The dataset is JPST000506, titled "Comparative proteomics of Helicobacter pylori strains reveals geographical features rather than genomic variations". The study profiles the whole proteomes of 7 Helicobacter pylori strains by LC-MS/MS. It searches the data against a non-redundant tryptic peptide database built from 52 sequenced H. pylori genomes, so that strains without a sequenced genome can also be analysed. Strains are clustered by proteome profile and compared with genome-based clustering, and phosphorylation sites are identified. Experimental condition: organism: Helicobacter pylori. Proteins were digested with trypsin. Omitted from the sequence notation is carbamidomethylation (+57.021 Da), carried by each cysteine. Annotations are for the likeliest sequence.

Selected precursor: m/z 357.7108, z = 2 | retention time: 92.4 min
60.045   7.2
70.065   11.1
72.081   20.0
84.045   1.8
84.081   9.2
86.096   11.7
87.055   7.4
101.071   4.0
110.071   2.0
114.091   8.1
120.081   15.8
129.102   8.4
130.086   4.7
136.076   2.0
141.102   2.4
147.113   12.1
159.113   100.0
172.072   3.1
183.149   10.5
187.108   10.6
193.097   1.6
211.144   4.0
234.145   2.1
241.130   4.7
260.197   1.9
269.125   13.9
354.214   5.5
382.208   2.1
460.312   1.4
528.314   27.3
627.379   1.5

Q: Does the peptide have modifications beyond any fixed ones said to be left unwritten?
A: No reportable modification.

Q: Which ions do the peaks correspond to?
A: y1 +K = 147.113 | y2 +I = 260.197 | y5 +GNP = 528.314 | y6 +V = 627.379 | b2 +SV = 187.108 | y1-H2O = 129.102 | y1-NH3 = 130.086 | a1 = 60.045 | a2 = 159.113 | internal GN = 172.072 | internal PI-CO = 183.149 | internal PI = 211.144 | internal GNP = 269.125 | internal GNPI = 382.208 | imm(P) = 70.065 | imm(V) = 72.081 | imm(K-NH3) = 84.081 | imm(L/I) = 86.096 | imm(N) = 87.055

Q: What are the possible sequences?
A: SVGNPIK (confidence 0.90)

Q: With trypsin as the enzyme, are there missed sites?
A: No.

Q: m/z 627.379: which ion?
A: m/z 627.379 is assigned as y6, that is, the last 6 residues (VGNPIK), charge 1+.

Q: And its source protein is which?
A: Copper resistance determinant CrdA (crdA, A0ABD7CEE9, Helicobacter pylori), residues 36 to 42; number of other genes with the same peptide: 17.